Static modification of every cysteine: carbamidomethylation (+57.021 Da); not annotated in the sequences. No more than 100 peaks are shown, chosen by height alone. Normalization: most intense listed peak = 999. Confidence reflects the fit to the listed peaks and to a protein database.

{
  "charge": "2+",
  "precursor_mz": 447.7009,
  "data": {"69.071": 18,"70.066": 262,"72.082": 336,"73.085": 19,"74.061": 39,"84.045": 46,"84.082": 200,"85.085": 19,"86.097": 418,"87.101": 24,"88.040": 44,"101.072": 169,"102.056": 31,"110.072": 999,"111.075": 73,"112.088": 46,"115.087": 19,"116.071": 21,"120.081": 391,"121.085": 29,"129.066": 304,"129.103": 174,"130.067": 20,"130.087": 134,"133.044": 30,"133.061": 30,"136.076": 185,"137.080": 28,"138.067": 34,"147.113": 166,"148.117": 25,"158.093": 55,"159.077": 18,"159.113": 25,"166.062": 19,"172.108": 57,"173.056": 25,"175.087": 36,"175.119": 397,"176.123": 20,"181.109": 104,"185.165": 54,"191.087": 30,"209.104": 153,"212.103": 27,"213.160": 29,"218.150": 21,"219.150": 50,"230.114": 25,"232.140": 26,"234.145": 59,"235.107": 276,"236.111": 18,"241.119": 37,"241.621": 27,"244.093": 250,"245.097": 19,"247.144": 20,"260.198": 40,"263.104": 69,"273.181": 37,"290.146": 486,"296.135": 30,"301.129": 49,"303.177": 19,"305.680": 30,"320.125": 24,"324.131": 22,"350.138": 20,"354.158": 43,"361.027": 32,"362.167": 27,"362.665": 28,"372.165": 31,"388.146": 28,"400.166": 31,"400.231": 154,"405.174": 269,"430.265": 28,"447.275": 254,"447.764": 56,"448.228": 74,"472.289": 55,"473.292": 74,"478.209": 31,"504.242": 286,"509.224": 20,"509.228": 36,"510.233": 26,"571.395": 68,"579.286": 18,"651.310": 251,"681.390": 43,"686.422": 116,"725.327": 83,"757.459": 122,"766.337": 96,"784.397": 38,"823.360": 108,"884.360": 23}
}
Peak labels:
290.146 → y2+
175.119 → y1+
120.081 → imm(F)
72.082 → imm(V)
129.066 → b2+
504.242 → y4+
405.174 → y3+
651.310 → y5+
244.093 → b3+
101.072 → a2+
823.360 → y7+
766.337 → y6+
158.093 → y1-NH3+
112.088 → imm(R-NH3)
88.040 → imm(D)
121.085 → imm(F) isotope
388.146 → y3-NH3+
320.125 → int GDF
176.123 → y1+ isotope
73.085 → imm(V) isotope
245.097 → b3+ isotope
Interpretation: AGDFVDDR (99%)
Formula: C37H55N11O15
Precursor error: -0.7 ppm
From protein: Antitoxin (SRIMR7_35075, A0ABY3ZG11)
Neutral mass: 893.387 Da

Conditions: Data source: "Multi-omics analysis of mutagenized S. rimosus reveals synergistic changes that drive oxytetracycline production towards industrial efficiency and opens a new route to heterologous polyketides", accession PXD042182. The sample derives from Streptomyces rimosus subsp. rimosus. Multi-omics comparison of wild-type Streptomyces rimosus with a classical-mutagenesis oxytetracycline hyperproducer, and a derivative in which the oxytetracycline cluster was deleted, grown in mannitol minimal medium. Label-free proteomes were taken during the oxytetracycline production phase (24 h) in biological triplicates. The runs here are MaxQuant peak-list partitions that each contain spectra from all samples. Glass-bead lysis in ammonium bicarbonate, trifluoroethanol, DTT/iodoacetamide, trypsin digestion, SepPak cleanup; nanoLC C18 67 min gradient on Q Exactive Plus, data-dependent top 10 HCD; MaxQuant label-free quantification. The protease here was trypsin. Fragment peaks have been charge-reduced to 1+ wherever their charge could be determined.